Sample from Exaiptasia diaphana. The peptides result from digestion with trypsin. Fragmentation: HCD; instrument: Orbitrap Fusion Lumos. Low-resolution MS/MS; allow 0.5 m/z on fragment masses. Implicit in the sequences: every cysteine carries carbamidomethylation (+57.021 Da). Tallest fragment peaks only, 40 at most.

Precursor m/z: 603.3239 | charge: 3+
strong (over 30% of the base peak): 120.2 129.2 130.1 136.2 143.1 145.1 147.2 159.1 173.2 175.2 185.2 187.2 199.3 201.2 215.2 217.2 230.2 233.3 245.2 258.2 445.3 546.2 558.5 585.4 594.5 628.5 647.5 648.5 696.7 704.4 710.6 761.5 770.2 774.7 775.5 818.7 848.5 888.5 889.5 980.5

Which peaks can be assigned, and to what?
147.2	y(1) +K
445.3	y(4) +GQL
848.5	y(7) +FQK
696.7	y(12)++
770.2	y(13)++ +F
818.7	y(14)++ +P
546.2	y(14)+++
173.2	b(2) +TA
129.2	y(1)-H2O
145.1	a(2)
120.2	imm(F)

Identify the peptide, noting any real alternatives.
1. TAPFSEVEVFQKGQLK | 0.99